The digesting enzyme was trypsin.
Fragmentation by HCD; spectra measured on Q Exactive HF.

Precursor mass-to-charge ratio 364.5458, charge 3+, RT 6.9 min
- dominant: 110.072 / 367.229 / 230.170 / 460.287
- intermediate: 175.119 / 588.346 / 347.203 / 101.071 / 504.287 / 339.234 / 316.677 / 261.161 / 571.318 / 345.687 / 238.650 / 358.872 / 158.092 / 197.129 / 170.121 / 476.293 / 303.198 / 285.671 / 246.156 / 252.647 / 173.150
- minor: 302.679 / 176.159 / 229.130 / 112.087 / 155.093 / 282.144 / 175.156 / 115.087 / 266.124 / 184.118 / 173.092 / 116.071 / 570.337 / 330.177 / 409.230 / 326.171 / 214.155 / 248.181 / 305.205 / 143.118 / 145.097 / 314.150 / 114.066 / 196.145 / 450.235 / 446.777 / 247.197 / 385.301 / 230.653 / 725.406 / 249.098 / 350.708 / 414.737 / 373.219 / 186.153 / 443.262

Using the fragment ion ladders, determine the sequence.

For the precursor at m/z 364.5458 in charge state 3+, the neutral mass is 1090.616 Da.

y-ion series, C-terminus onward, starting at 19.018 (water plus a proton):
y1 175.119: +156.101 = R
y2 246.156: +71.037 = A
y3 347.203: +101.047 = T
y4 460.287: +113.084 = L/I
y5 588.346: +128.059 = Q
y6 725.406: +137.060 = H
Step from the last y ion to MH+: 366.22 = H with the terminal +229.16

b ladder, starting at 1.007 for a proton, read from the N-terminus:
b1 367.229: +366.222 = H with the terminal +229.16
b2 504.287: +137.058 = H

Sequence matched: (tmt)-HHQLTAR (theoretical mass 1090.620 Da). The masses do not tell L from I, so that choice is not read from the ladders.

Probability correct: 99%
Peak annotations:
mz,ion
110.072,imm. H
367.229,b1
230.170,intact tag
460.287,y4
175.119,y1
588.346,y5
347.203,y3
101.071,imm. Q
504.287,b2
339.234,a1
316.677,b3++
571.318,y5-NH3
358.872,p-NH3+++
158.092,y1-NH3
476.293,a2
285.671,y5-H2O++
246.156,y2
252.647,b2++
229.130,y2-NH3
112.087,imm. R-NH3
266.124,HQ internal
184.118,b1++
173.092,TA internal
570.337,y5-H2O
330.177,y3-NH3
145.097,TA-CO internal
725.406,y6
414.737,b5-H2O++
373.219,b4++
443.262,y4-NH3